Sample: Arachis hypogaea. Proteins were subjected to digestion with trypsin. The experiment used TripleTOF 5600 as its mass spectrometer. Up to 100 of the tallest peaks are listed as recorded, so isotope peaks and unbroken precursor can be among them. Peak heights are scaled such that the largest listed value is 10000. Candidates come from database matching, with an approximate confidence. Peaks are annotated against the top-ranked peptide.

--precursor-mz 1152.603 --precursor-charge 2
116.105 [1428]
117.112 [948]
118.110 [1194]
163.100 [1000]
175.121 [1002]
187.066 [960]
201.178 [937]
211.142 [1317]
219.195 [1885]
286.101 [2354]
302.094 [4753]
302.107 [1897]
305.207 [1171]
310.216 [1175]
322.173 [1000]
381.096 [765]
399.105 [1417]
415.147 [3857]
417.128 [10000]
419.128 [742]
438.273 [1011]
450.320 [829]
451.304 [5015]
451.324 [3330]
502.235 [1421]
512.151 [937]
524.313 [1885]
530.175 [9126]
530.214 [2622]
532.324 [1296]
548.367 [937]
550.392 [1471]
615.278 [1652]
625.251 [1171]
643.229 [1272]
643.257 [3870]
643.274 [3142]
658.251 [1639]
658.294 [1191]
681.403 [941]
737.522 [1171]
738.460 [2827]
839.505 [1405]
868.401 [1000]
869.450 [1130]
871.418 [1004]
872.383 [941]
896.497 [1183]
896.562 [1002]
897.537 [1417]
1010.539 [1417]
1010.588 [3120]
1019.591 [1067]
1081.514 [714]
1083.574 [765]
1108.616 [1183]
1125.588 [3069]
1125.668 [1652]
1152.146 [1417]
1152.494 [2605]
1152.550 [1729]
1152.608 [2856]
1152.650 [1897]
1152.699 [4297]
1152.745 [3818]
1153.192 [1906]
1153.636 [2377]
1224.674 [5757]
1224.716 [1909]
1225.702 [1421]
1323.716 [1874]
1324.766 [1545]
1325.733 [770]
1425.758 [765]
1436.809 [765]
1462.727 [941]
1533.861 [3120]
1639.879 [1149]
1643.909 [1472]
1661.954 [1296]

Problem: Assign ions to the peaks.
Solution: 451.324 (y1+ +K[iTRAQ8plex]); 550.392 (y2+ +V); 738.460 (y4+ +GM); 839.505 (y5+ +T); 1125.588 (y8+ +DNG); 1224.674 (y9+ +V); 1323.716 (y10+ +V); 1436.809 (y11+ +L); 1533.861 (y12+ +P); 1661.954 (y13+ +Q); 286.101 (b3+ +[Acetyl]-ADG); 415.147 (b4+ +E); 530.175 (b5+ +D); 643.257 (b6+ +I); 1643.909 (y13-H2O+); 625.251 (b6-H2O+); 417.128 (internal DGED); 438.273 (internal QPLV); 116.105 (reporter); 117.112 (reporter); 118.110 (reporter)

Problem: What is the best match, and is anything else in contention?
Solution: [Acetyl]-ADGEDIQPLVVDNGTGMVK[iTRAQ8plex]
How sure: firm

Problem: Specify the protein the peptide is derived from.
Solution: Actin (Ahy_A10g050757, A0A445BAE6), residues 2 to 20; the same sequence is also encoded elsewhere (other genes: 1).

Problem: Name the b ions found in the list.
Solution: b3, b4, b5 and b6.

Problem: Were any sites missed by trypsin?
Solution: It has none.